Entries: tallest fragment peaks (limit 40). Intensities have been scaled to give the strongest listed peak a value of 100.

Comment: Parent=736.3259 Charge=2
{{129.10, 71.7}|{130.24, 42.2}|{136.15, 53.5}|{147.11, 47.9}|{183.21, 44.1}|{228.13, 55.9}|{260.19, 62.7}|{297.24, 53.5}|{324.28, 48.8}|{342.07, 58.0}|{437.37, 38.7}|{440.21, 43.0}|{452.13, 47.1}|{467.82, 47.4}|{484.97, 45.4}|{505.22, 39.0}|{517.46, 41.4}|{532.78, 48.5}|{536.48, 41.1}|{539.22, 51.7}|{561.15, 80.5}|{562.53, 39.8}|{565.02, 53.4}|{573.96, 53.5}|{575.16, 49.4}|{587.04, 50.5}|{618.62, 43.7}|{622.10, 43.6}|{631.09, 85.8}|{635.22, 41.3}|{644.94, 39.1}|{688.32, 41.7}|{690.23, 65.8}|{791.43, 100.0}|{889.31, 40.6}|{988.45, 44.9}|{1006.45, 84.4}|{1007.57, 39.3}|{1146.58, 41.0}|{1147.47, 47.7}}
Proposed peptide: INS(ph)ASQTEGDELK 80% or INSAS(ph)QTEGDELK 15%
Too few site-determining ions to place the modification firmly.
Organism: Saccharomyces cerevisiae
Explained peaks for the first candidate: y1-H2O (129.10) | y1 (147.11) | b2 (228.13) | y2 (260.19) | b3-H3PO4 (297.24) | y10++ (539.22) | y5 (561.15) | y11-H3PO4++ (573.96) | y6 (690.23) | y7 (791.43) | y9 (1006.45) | y9 13C (1007.57) | y11-H3PO4 (1146.58)

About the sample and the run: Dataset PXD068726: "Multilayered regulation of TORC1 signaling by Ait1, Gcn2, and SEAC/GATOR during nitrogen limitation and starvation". The material is from Saccharomyces cerevisiae. Proteolysis was carried out with trypsin. The data come from Orbitrap Fusion Lumos. Fragments were measured at unit resolution, so match them within 0.5 m/z.